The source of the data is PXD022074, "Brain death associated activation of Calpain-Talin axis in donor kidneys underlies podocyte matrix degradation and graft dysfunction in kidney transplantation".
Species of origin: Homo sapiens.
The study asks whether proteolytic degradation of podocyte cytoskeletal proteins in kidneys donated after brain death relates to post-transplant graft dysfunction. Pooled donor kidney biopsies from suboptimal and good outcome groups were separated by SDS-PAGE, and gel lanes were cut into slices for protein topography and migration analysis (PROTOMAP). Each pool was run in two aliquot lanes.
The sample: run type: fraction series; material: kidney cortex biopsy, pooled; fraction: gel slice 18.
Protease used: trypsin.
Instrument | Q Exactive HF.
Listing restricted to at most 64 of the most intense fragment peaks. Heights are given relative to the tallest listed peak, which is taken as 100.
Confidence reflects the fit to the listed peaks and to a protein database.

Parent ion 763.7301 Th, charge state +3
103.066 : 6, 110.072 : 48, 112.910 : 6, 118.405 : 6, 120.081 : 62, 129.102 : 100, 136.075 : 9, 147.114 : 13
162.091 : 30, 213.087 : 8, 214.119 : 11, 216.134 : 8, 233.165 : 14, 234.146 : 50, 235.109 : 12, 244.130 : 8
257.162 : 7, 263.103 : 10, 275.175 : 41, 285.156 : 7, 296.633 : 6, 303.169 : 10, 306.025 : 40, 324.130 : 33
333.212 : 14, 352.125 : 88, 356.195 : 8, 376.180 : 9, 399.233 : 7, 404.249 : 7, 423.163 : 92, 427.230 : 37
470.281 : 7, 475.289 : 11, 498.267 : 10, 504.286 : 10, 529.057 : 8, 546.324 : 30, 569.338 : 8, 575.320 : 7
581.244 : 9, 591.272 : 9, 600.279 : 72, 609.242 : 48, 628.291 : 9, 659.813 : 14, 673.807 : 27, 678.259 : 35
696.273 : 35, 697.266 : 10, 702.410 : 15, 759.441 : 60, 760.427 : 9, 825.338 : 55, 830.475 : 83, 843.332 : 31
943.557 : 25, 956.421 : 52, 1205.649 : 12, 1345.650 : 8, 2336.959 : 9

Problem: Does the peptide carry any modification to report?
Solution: Yes, the peptide bears acetylation on the N-terminus.

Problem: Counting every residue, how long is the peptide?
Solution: 22 amino acid residues.

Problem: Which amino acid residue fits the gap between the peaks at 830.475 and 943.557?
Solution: The interval measures 113.082 and matches leucine or isoleucine (L/I), residue mass 113.084.

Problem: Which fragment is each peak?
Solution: H immonium = 110.072; F immonium = 120.081; y1-H2O+ = 129.102; y1+ = 147.114; internal GGV = 214.119; y2-H2O+ = 216.134; y2+ = 234.146; internal SF = 235.109; internal KD = 244.130; internal DF = 263.103; internal AGGV = 285.156; a3+ = 324.130; y3+ = 333.212; b3+ = 352.125; y4+ = 404.249; b4+ = 423.163; y5+ = 475.289; y6+ = 546.324; a5+ = 581.244; b10-H2O++ = 591.272; b10++ = 600.279; b5+ = 609.242; b11++ = 673.807; b6-H2O+ = 678.259; b6+ = 696.273; y8+ = 702.410; y9+ = 759.441; b7-H2O+ = 825.338; y10+ = 830.475; b7+ = 843.332; y11+ = 943.557; b8+ = 956.421; y13+ = 1205.649

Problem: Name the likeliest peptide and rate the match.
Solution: [Acetyl]-GDHAWSFLKDFLAGGVAAAVSK
Reliability: very high, 99%

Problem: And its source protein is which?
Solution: ADP/ATP translocase 1 (SLC25A4, P12235), residues 2 to 23.

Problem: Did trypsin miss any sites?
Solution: After K9; 1 in total.

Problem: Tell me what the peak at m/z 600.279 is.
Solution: Peak at m/z 600.279, assigned b10++: the first 10 residues (GDHAWSFLKD), charge 2+.

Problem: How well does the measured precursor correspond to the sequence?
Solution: Referenced to the computed m/z of 763.7269, the error is +4.1 ppm.